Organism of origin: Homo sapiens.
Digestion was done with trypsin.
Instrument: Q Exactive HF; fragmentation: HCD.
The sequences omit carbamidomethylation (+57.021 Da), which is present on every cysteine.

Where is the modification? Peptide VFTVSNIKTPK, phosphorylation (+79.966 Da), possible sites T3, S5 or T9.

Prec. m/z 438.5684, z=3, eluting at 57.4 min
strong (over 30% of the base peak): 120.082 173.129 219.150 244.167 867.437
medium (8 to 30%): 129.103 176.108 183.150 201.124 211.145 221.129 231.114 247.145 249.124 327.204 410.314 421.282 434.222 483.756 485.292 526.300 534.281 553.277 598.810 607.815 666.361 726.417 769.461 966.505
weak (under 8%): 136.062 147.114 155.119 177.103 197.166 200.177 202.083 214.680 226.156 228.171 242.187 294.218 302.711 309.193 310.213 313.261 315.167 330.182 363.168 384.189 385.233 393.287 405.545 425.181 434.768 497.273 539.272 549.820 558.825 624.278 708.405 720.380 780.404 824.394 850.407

Checked against y4 at 553.277, y5 at 666.361 and y6 at 780.404: T9 fits, no fit for S5. The assignment to T9 agrees with y7++ at 434.222, y8++ at 483.756 and y7 at 867.437, while the assignment to T3 does not. The modification resides on T9; written in full, VFTVSNIKT[Phospho]PK.

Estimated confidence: firm, 99%
Peaks accounted for: {"Imm-F": 120.082, "y1-H2O": 129.103, "y1": 147.114, "int(TV-CO)": 173.129, "int(TV)": 201.124, "int(SN)": 202.083, "a2": 219.150, "int(FT-CO)": 221.129, "y2-H2O": 226.156, "int(FT-H2O)": 231.114, "int(IK)": 242.187, "y2": 244.167, "b2": 247.145, "int(FT)": 249.124, "int(SNI)": 315.167, "y3-H3PO4": 327.204, "b3-H2O": 330.182, "y7-H3PO4++": 385.233, "y10+++": 405.545, "y3": 425.181, "y7++": 434.222, "y8-H3PO4++": 434.768, "y8++": 483.756, "y9-H3PO4++": 485.292, "y9++": 534.281, "y4": 553.277, "y10-H3PO4++": 558.825, "y10-H2O++": 598.810, "y10++": 607.815, "y5": 666.361, "y7-H3PO4": 769.461, "y6": 780.404, "y7-NH3": 850.407, "y7": 867.437, "y8": 966.505}